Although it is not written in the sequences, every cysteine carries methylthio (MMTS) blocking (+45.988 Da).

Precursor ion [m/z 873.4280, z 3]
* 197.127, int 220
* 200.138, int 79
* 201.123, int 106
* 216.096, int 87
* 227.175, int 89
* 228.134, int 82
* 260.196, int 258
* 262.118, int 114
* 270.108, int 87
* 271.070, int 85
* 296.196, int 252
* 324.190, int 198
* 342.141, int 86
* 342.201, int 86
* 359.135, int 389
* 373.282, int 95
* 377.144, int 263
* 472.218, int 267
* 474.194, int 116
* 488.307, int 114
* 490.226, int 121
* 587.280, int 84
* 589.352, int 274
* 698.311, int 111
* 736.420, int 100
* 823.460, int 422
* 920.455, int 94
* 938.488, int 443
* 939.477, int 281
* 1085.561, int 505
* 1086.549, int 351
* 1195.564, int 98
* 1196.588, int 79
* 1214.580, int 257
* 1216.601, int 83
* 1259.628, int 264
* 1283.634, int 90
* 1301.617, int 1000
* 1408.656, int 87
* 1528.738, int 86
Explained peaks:
y2	260.196
y3	373.282
y4	488.307
y5	589.352
y6	736.420
y7	823.460
y8	938.488
y9	1085.561
y10	1214.580
y11	1301.617
y13	1528.738
b2	262.118
b3	377.144
b4	490.226
y8-H2O	920.455
y10-H2O	1196.588
y11-H2O	1283.634
b3-H2O	359.135
b4-H2O	472.218
int. NI-CO	200.138
int. IS	201.123
int. QS	216.096
int. LL	227.175
int. NI	228.134
int. DLL	342.201
Candidate peptides:
- AW[Trp->Kynurenin]DLLQSGSQNISEFDSFTDILK, very likely
Chemical formula: C116H176N28O41
Precursor error: +2.8 ppm
Share of listed intensity explained: 70%
Bond coverage: 14 of 22
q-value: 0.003
Neutral mass: 2617.262 Da
Residues the ladder does not order: A1-W2, L5-Q10, N11-I12, L22-K23

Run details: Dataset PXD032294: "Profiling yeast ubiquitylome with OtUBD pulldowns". Organism of origin: Saccharomyces cerevisiae. Enzyme: trypsin. Data were collected on Q Exactive.